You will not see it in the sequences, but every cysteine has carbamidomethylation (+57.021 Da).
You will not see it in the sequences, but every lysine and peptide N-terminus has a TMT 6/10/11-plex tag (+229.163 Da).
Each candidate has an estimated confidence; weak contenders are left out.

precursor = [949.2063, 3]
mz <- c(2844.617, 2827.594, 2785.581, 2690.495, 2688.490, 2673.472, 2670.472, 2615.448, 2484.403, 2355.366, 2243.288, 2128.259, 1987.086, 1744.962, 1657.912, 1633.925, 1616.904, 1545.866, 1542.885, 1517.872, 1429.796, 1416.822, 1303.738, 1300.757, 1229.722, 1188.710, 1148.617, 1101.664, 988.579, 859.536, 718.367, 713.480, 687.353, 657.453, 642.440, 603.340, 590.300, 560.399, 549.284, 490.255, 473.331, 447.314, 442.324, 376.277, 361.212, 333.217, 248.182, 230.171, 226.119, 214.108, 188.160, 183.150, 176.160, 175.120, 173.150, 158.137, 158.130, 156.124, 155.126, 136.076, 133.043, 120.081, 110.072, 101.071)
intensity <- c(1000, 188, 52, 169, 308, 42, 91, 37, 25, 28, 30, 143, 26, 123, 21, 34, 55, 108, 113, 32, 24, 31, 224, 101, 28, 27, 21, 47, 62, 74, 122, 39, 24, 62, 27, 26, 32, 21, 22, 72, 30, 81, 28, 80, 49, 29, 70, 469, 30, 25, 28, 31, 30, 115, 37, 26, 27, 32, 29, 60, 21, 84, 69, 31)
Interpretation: MEIDLKDLEAQIEAANKAR - 99%
Chemical formula: C115[13C]12H216N29[15N]3O38S | Theoretical neutral mass: 2844.5988 Da | Mass error: -0.6 ppm | Intensity explained: 42% | Source protein: Myosin-10 (MYH10, P35580) | Protein positions: 1622-1640 | Precursor neutral mass: 2844.597 Da
Identified fragments: y1 = 175.120; y6 = 859.536; y7 = 988.579; y8 = 1101.664; y9 = 1229.722; y10 = 1300.757; y11 = 1429.796; y12 = 1542.885; y13 = 1657.912; y15 = 2128.259; y16 = 2243.288; b1 = 361.212; b2 = 490.255; b3 = 603.340; b4 = 718.367; b6 = 1188.710; b7 = 1303.738; b8 = 1416.822; b9 = 1545.866; b10 = 1616.904; b11 = 1744.962; b13 = 1987.086; a1 = 333.217; a9 = 1517.872; imm Q = 101.071; whole tag = 230.171

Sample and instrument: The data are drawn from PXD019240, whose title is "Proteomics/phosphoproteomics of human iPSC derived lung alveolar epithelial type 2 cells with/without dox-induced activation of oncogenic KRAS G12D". The origin of the sample is Homo sapiens. Conditions of this sample: strain: iPSC line with NKX2-1 GFP and SFTPC tdTomato reporters; material: iPSC-derived alveolar epithelial type 2 cells; genotype: doxycycline-inducible KRAS G12D in AAVS1; extract: whole proteome; tmt mix: doxycycline vs vehicle. Enzyme: trypsin. Which instrument? Q Exactive HF-X. Fragments with a clear isotope pattern were recalculated as singly charged ions.